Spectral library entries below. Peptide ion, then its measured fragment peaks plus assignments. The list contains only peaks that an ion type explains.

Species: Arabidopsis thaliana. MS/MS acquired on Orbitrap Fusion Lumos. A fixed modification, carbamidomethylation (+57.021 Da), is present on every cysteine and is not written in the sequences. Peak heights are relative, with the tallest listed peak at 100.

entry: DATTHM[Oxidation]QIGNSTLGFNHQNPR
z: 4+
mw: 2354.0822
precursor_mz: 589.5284
mz: [110.071, 120.081, 159.077, 171.113, 187.071, 242.151, 272.171, 401.164, 485.237, 514.273, 541.778, 592.303, 635.817, 651.334, 684.331, 692.840, 693.341, 712.839, 713.337, 721.348, 801.319, 969.469]
h: [13, 14, 100, 9, 42, 15, 18, 16, 35, 18, 35, 29, 19, 22, 14, 17, 22, 22, 24, 60, 37, 49]
assignment: ["Imm-H", "Imm-F", "a2", "int IG", "b2", "int QI", "y2", "b7++", "y8++", "y4", "y9++", "y10++", "y11++", "y5", "y12-NH3++", "y12++", "y12++ isotope", "y13-NH3++", "y13-NH3++ isotope", "y13++", "b7", "y8"]
Est. probability: 99%

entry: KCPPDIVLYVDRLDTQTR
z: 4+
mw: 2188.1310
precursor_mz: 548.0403
mz: [136.076, 175.119, 185.165, 201.124, 213.159, 229.119, 249.160, 277.155, 289.133, 310.140, 326.171, 405.712, 423.224, 445.247, 502.760, 505.273, 522.291, 552.295, 598.266, 625.315, 633.826, 681.360, 690.369, 694.324, 711.350, 733.384, 739.903, 793.393, 810.420, 923.503, 987.489]
h: [12, 5, 6, 11, 2, 3, 5, 3, 2, 7, 2, 2, 5, 8, 8, 12, 3, 33, 25, 3, 100, 3, 95, 14, 41, 5, 17, 4, 21, 2, 2]
assignment: ["Imm-Y", "y1", "int IV-CO", "int DI-CO", "int IV", "int DI", "int LY-CO", "int LY", "b2", "int PPD", "int PDI", "b7++", "int PPDI", "y7++", "y8++", "y4", "int PPDIV", "y9++", "b5", "y10-NH3++", "y10++", "y11-H2O++", "y11++", "b6-NH3", "b6", "y6", "y12++", "b7-NH3", "b7", "b8", "y8-NH3"]
Est. probability: 99%

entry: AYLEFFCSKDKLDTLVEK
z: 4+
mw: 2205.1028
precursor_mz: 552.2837
mz: [120.081, 129.102, 130.086, 136.076, 147.113, 207.113, 215.139, 235.108, 243.135, 258.144, 276.156, 375.223, 528.279, 577.301, 589.355, 620.311, 638.362, 658.007, 704.385, 718.375, 791.911, 817.465, 865.446, 920.964, 929.966]
h: [48, 33, 6, 85, 16, 100, 38, 30, 27, 8, 12, 9, 11, 25, 9, 8, 12, 18, 12, 30, 30, 8, 66, 5, 28]
assignment: ["Imm-F", "y1-H2O", "y1-NH3", "Imm-Y", "y1", "a2", "int TL", "b2", "int LE", "y2-H2O", "y2", "y3", "y13+++", "y14+++", "y5", "y15+++", "y11++", "y16+++", "y6", "y12++", "y13++", "y7", "y14++", "y15-H2O++", "y15++"]
Est. probability: 99%

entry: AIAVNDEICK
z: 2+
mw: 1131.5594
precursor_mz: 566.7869
mz: [129.103, 130.087, 143.118, 147.113, 157.134, 171.113, 185.129, 215.139, 243.136, 256.166, 307.144, 420.227, 549.272, 664.297, 761.316, 778.341, 877.410, 948.447]
h: [37, 7, 25, 14, 100, 24, 50, 7, 9, 27, 22, 10, 8, 11, 9, 45, 32, 88]
assignment: ["y1-H2O", "y1-NH3", "int AV-CO", "y1", "a2", "int AV", "b2", "int EI-CO", "int EI", "b3", "y2", "y3", "y4", "y5", "y6-NH3", "y6", "y7", "y8"]
Est. probability: 99%